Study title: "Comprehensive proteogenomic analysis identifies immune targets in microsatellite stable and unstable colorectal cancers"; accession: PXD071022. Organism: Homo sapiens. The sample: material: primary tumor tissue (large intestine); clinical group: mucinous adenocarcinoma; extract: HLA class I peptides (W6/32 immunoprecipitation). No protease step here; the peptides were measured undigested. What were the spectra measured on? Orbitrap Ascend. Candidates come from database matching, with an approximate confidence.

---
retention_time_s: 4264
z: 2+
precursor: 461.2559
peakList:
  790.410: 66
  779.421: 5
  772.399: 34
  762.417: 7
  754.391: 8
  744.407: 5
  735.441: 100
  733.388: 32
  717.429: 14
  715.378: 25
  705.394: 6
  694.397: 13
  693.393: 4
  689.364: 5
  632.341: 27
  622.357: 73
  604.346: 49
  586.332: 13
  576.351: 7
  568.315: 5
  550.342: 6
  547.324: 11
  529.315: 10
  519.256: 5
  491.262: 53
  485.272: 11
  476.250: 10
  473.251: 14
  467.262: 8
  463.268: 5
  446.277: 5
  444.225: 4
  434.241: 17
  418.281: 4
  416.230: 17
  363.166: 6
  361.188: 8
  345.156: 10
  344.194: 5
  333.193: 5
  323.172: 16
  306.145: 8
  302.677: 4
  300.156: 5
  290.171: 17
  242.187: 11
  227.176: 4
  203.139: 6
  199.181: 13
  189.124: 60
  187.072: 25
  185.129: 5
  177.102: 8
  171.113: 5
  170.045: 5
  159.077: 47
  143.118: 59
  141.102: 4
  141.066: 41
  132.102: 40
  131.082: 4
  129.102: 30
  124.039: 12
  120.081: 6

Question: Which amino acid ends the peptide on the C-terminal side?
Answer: Leucine or isoleucine, L/I.

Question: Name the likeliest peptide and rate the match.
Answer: GEIKGFTGI
Certainty: 0.99

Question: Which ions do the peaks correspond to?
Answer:
120.08: immonium F
132.10: y1
159.08: a2
171.11: y2-H2O
187.07: b2
189.12: y2
242.19: internal-IK
290.17: y3
300.16: b3
302.68: y6-H2O^2
306.15: internal-GFT
333.19: internal-KGF
363.17: internal-GFTG
434.24: internal-KGFT
446.28: internal-IKGF
467.26: b5-H2O
476.25: y5-H2O
485.27: b5
604.35: y6-H2O
622.36: y6
632.34: b6
705.39: a7
715.38: b7-H2O
717.43: y7-H2O
733.39: b7
735.44: y7
762.42: a8
772.40: b8-H2O
790.41: b8

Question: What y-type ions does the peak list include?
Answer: y1, y2, y3, y6 and y7.

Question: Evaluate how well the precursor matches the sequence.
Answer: The calculated m/z comes out at 461.2556, for an error of +0.6 ppm.

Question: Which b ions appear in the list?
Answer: b2, b3, b5, b6, b7 and b8.

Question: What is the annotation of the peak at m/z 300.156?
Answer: The ion observed at m/z 300.156 is b3. It represents the first 3 residues (GEI), charge 1+.